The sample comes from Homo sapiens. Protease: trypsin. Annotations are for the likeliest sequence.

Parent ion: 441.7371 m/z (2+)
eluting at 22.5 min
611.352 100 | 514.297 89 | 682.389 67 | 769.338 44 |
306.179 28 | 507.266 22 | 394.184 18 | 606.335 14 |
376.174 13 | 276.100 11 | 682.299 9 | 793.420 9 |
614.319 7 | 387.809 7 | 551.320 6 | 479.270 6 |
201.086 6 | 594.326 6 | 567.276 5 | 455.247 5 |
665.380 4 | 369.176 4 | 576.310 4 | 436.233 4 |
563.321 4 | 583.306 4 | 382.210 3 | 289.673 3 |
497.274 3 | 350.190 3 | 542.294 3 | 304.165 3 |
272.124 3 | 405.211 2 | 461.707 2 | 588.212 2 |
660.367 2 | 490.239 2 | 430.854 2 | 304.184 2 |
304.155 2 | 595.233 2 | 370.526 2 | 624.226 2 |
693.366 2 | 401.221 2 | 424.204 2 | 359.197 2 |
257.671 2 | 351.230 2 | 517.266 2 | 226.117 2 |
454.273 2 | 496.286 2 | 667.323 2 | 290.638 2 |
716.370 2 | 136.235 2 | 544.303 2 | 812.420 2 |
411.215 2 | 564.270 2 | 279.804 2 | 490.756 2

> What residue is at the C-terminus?
R, that is, arginine.

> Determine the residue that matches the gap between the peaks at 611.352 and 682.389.
Observed difference: 71.037. Matching residue: alanine (A). Residue mass: 71.037.

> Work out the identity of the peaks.
304.165 y2, 514.297 y4, 611.352 y5, 306.179 y5++, 682.389 y6, 201.086 b2, 272.124 b3, 369.176 b4, 496.286 y4-H2O, 497.274 y4-NH3, 594.326 y5-NH3, 793.420 y7-H2O

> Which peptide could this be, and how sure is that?
1. AEAPPLER (prob. 0.98)

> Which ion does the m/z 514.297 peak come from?
m/z: 514.297 | Ion: y4 | Description: the last 4 residues (PLER), charge 1+

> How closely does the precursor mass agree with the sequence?
With a calculated m/z of 441.7376, the error comes to -1.2 ppm.